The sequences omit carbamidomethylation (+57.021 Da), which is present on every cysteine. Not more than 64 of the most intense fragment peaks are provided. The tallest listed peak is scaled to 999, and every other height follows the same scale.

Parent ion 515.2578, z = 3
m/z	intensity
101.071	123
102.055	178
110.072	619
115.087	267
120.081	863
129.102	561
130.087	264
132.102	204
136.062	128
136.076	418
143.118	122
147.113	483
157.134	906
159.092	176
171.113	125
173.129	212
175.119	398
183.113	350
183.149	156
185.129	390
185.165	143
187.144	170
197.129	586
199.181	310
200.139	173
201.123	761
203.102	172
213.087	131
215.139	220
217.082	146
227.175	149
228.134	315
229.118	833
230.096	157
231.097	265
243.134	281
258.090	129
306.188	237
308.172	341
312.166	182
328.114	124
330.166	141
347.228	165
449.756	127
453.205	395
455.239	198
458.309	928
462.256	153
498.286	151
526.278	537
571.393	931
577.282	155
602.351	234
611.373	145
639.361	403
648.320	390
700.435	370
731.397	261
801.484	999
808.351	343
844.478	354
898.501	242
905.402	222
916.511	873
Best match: GLHFALPCADDTVK - 99%
Modifications: only the fixed ones
Theoretical neutral mass: 1542.7501 Da
Mass error: +1.0 ppm
Explained intensity: 30%
Bonds covered: 11 of 13
Species: Saccharomyces cerevisiae
Order taken from the database: G1-L2, T12-V13
Ions assigned: 110.07: imm. H, 120.08: imm. F, 129.10: y1-H2O, 130.09: y1-NH3, 143.12: a2, 147.11: y1, 171.11: b2, 308.17: b3, 347.23: y3, 453.21: y8++, 455.24: b4, 462.26: y4, 498.29: a5, 526.28: b5, 577.28: y5, 639.36: b6, 648.32: y6, 808.35: y7, 905.40: y8

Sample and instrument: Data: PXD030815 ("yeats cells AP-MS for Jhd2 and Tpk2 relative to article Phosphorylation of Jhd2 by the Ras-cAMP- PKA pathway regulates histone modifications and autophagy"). Taxon: Saccharomyces cerevisiae. The sample: material: affinity-purified protein complexes from cell lysate; medium: YPD rich medium; time: grown to OD600 1.0; extract: anti-FLAG or IgG bead affinity purification, on-bead trypsin digest. Protease: trypsin. MS/MS on Q Exactive HF, fragmentation by HCD.